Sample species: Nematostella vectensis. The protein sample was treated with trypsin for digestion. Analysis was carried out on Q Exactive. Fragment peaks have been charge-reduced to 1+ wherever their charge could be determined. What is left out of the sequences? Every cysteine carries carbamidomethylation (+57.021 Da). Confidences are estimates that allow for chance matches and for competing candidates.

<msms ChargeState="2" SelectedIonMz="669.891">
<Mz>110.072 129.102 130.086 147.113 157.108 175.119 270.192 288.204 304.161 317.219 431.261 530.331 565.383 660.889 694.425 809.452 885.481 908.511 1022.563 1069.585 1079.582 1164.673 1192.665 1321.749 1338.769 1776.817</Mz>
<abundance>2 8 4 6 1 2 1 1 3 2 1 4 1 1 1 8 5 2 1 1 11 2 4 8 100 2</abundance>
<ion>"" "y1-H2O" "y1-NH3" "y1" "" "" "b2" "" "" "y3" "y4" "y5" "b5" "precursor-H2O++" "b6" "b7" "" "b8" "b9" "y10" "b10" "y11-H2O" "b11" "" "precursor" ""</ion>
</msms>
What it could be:
1. RLPVVEDVNGIK, probability 0.99
Calculated monoisotopic mass: 1337.7667 Da
Share of listed intensity explained: 87%
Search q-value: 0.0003
From protein: Alpha-1,4 glucan phosphorylase (NEMVEDRAFT_v1g246875, A7SR65)
Species: Nematostella vectensis
Order not shown by the fragments: R1-L2, P3-V5